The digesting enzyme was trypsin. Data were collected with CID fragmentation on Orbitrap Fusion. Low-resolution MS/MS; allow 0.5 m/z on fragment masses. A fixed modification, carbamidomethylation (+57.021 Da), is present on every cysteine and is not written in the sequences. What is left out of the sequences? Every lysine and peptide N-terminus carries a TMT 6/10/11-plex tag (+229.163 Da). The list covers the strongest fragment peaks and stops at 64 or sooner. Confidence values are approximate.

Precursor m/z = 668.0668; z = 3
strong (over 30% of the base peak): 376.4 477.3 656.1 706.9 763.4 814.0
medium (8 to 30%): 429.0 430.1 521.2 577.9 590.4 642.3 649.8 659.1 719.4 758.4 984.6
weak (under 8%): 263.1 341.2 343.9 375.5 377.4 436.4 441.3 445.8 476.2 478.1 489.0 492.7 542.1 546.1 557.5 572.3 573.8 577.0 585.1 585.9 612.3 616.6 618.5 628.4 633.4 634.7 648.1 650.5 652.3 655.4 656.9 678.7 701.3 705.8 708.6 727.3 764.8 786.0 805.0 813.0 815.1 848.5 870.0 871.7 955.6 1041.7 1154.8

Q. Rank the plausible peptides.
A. GEATAVLLGIEELTK
Confidence in the match: 0.99

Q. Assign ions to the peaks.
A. {"b14++": 814.0, "y1": 376.4, "b13++": 763.4, "b12++": 706.9, "y2": 477.3, "b10++": 577.9, "b9++": 521.2, "b11++": 642.3, "y3": 590.4, "b8": 984.6, "b6 or y12++": 758.4, "y4": 719.4, "b8++": 492.7, "y1 13C": 377.4, "b7++": 436.4, "y5": 848.5, "y2 13C": 478.1, "b9": 1041.7}

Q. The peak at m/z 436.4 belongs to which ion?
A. That's b7++ at m/z 436.4, in other words the first 7 residues (GEATAVL), charge 2+.

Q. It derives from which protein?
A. TLC domain-containing protein (PAPYR_9649, A0ABQ8U7X0), residues 147 to 161.